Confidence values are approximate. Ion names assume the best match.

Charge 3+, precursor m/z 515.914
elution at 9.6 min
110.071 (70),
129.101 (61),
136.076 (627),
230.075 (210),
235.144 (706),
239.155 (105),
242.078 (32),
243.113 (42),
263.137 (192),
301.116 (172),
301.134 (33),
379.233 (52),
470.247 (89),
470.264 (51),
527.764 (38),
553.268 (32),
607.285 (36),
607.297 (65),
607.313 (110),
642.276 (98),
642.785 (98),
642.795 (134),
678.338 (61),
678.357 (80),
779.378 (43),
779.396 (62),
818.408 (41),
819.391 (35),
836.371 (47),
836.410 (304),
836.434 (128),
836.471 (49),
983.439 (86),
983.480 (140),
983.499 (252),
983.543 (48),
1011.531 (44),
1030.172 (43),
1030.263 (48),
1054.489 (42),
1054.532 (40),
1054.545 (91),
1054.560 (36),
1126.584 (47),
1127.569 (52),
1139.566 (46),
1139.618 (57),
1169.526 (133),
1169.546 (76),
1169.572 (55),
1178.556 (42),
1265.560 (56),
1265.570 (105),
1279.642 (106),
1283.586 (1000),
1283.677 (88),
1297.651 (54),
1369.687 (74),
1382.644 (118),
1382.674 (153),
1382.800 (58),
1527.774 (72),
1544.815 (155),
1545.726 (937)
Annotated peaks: y2 = 243.113, y4 = 470.247, y5 = 607.313, y6 = 678.338, y7 = 779.396, y8 = 836.410, y9 = 983.480, y10 = 1054.532, y10++ = 527.764, y11 = 1169.546, y12 = 1283.586, y13 = 1382.644, b2 = 263.137, y8-H2O = 818.408, y8-NH3 = 819.391, y12-H2O = 1265.570, a2 = 235.144, precursor = 1545.726, int. ND = 230.075, int. NDA = 301.116, Imm-H = 110.071, Imm-Y = 136.076
Proposed sequence: YVNDAFGTAHRAHS
Probability correct: 99%
Modifications: none | Formula: C67H96N22O21 | Share of listed intensity explained: 63% | Bond coverage: 11 of 13 | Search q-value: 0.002 | Precursor neutral mass: 1544.720 Da

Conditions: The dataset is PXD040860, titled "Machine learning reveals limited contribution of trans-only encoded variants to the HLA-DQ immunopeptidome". Species sampled: Homo sapiens. Undigested sample; no protease applied. The spectra were recorded on TripleTOF 5600.